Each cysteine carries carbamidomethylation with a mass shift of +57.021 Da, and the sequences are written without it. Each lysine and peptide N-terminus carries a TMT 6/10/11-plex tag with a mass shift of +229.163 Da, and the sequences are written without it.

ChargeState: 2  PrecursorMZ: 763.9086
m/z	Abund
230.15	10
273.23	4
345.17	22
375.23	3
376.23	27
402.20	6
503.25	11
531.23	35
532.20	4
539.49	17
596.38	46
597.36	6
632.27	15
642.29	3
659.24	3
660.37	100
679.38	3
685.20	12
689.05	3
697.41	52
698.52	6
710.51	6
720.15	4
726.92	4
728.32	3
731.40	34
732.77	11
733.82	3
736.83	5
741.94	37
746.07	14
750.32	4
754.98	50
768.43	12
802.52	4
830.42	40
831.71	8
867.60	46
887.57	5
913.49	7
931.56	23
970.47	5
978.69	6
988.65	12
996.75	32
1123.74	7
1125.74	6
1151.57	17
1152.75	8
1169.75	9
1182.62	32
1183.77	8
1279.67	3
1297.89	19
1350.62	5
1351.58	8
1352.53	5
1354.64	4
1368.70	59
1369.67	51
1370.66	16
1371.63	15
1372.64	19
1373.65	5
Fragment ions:
376.23: y1
539.49: y2
596.38: y3
697.41: y4
768.43: y5
867.60: y6
996.75: y7
1125.74: y8
1182.62: y9
345.17: b1
402.20: b2
531.23: b3
660.37: b4
830.42: b6
931.56: b7
988.65: b8
1151.57: b9
679.38: y4-H2O
750.32: y5-H2O
978.69: y7-H2O
642.29: b4-H2O
913.49: b7-H2O
970.47: b8-H2O
503.25: a3
632.27: a4
802.52: a6
754.98: precursor-H2O^2
532.20: b3 M+1
597.36: y3 M+1
698.52: y4 M+1
1152.75: b9 M+1
1183.77: y9 M+1
Call: DGEEVATGYK, probability 0.99
Formula: C61[13C]8H109N13[15N]2O23; Monoisotopic mass: 1525.8030 Da; Precursor mass error: -0.2 ppm; Cleavages seen: 9 of 9; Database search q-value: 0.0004; Source protein: Arylsulfatase B (ARSB, P15848); Position in protein: 198-207; Observed mass: 1525.803 Da; Order not shown by the fragments: none

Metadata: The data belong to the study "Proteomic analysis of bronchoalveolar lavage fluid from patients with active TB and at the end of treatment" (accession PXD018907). The biological material was derived from Homo sapiens. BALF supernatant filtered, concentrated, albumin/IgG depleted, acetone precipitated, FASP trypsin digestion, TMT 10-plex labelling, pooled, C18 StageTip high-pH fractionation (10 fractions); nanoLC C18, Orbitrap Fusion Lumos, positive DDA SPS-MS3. Experimental condition: material: bronchoalveolar lavage fluid supernatant; mixed groups: active TB pretreatment and end of treatment in one TMT set; extract: albumin and IgG depleted, C18 StageTip fractionated peptides; fraction: fraction 2. The protein sample was treated with trypsin for digestion. MS/MS on Orbitrap Fusion Lumos, fragmentation by CID. Fragment masses are of low resolution, good to about 0.5 m/z.